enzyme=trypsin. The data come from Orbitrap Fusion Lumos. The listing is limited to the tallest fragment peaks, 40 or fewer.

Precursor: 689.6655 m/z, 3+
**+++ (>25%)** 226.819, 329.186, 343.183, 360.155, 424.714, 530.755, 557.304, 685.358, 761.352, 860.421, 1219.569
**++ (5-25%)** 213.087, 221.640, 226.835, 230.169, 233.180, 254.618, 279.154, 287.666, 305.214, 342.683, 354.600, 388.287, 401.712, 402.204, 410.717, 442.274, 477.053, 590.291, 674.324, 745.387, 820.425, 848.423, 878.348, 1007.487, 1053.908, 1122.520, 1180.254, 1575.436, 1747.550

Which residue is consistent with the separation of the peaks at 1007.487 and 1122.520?
The spacing comes out at 115.033. That corresponds to aspartate (D), residue mass 115.027.

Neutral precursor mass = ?
It is 2065.975 Da, since (m/z − 1.00728) × 3 gives that value.

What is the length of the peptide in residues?
Residues: 15.

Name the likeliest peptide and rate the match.
[TMTpro]-HDQYPDFVSGGEQQR
Confidence: confident

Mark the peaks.
y6 = 674.324, y7 = 761.352, y8 = 860.421, y9 = 1007.487, y10 = 1122.520, y11 = 1219.569, b1 = 442.274, b1++ = 221.640, b2 = 557.304, b2++ = 279.154, b3 = 685.358, b3++ = 343.183, b4 = 848.423, b4++ = 424.714, b6++ = 530.755, a4 = 820.425, internal PD = 213.087, internal PDF = 360.155, intact tag = 305.214

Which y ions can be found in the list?
y6, y7, y8, y9, y10 and y11.

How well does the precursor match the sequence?
That is an error of -1.5 ppm, since the calculated m/z is 689.6666.

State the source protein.
Cell division ATP-binding protein FtsE (ftsE, Q6MRC3), residues 131 to 145.

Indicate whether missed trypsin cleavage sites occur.
Missed sites: 0.